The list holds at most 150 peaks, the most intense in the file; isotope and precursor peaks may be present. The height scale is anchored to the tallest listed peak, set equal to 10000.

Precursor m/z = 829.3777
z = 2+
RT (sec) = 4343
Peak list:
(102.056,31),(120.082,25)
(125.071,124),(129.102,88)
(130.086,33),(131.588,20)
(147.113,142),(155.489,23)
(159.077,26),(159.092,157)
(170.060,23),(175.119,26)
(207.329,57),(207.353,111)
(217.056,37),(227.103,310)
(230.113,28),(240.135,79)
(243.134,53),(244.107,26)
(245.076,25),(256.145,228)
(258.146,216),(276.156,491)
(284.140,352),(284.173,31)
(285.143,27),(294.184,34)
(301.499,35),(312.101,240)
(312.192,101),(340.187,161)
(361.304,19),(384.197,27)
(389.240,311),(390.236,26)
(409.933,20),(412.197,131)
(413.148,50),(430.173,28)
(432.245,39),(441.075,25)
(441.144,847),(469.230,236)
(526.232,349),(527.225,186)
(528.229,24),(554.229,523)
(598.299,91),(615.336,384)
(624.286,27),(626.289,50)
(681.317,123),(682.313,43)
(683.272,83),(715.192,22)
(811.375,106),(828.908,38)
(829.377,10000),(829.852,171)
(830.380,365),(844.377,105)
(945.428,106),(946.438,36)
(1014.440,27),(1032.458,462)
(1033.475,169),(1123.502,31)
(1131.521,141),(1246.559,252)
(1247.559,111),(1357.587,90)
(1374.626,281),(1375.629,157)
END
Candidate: PWQDVSTYGSSSTSR, 0.99
Mods: none; Formula: C70H104N20O27; Explained intensity: 67%; Backbone bonds with an ion: 9 of 14; Precursor neutral mass: 1656.741 Da
Peak labels: 159.092 (imm. W), 175.119 (y1), 256.145 (a2), 284.140 (b2), 285.143 (b2 isotope), 384.197 (a3), 412.197 (b3), 430.173 (int. WQD), 527.225 (b4), 528.229 (b4 isotope), 598.299 (a5), 624.286 (y6), 626.289 (b5), 681.317 (y7), 829.377 (parent++), 844.377 (y8), 945.428 (y9), 946.438 (y9 isotope), 1014.440 (y10-H2O), 1032.458 (y10), 1131.521 (y11), 1246.559 (y12), 1247.559 (y12 isotope), 1357.587 (y13-NH3), 1374.626 (y13), 1375.629 (y13 isotope)

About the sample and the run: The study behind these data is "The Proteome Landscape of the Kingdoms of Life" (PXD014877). Recorded for this sample: organism: Gallus gallus; fraction: high-pH fraction 7. The digestion used trypsin. Mass spectrometer: Q Exactive. Fragmentation method: HCD.